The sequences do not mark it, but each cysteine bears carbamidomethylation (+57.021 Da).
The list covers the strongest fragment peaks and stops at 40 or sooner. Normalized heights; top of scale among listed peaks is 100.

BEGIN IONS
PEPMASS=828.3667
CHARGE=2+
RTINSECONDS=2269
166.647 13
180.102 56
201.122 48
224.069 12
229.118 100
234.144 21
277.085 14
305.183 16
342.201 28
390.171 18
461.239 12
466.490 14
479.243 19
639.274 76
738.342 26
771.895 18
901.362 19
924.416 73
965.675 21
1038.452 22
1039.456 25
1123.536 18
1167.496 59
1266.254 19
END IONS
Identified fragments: 234.14 y2 | 305.18 y3 | 479.24 y5 | 639.27 y6 | 738.34 y7 | 924.42 y9 | 1038.45 y10 | 1167.50 y11 | 229.12 b2 | 342.20 b3 | 461.24 y5-H2O | 901.36 b8-NH3 | 201.12 a2 | 277.09 internal M(ox)E | 390.17 internal ELM(ox) | 1039.46 y10 isotope
Interpretation: VELM(ox)ENGEVCSSASK
Reliability: 99%
Modifications: oxidation on M4
Formula: C65H110N18O28S2
Calculated mass: 1654.7178 Da
Precursor mass error: +0.6 ppm
Explained intensity: 77%
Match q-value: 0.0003

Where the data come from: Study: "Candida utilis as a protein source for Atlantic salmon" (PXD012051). This one is from Salmo salar. The peptides come from proteins digested with trypsin. Measured on Q Exactive.